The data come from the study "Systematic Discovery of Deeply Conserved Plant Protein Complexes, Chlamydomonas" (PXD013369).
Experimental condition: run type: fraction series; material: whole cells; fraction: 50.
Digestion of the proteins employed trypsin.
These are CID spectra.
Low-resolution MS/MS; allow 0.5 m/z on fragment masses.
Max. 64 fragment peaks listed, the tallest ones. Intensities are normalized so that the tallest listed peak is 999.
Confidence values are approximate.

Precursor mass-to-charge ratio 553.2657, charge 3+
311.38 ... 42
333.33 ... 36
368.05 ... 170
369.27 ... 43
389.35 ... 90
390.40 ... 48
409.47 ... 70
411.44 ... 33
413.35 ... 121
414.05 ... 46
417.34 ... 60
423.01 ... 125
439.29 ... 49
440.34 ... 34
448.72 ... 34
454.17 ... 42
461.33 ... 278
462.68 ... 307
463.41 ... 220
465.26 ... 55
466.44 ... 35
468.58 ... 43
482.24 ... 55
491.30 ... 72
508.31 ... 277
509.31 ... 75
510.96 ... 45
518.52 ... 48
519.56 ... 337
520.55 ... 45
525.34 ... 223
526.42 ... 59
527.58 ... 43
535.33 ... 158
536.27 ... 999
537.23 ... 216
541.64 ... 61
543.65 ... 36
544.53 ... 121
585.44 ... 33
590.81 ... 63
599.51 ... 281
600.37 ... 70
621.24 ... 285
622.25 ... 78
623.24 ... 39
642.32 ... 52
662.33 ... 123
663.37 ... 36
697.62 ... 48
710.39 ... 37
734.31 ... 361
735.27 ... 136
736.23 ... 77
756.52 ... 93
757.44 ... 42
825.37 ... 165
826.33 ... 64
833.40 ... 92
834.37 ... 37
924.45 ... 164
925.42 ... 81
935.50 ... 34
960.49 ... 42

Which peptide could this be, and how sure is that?
RYVNEYVLC[Carbamidomethyl]PGC[Carbamidomethyl]K
Conf.: high, 99%

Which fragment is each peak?
368.05,y6^2+
413.35,b6^2+
417.34,y7^2+
461.33,y4
462.68,b7^2+
519.56,b8^2+
599.51,b9^2+
621.24,y5
622.25,y5 iso1
662.33,b5
663.37,b5 iso1
734.31,y6
735.27,y6 iso1
756.52,b12^2+
825.37,b6
826.33,b6 iso1
833.40,y7
834.37,y7 iso1
924.45,b7
925.42,b7 iso1

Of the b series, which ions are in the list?
b5, b6, b7, b8, b9 and b12.

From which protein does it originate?
Eukaryotic translation initiation factor 2 subunit beta (CHLRE_12g531550v5, A0A2K3D4U8), residues 217 to 229.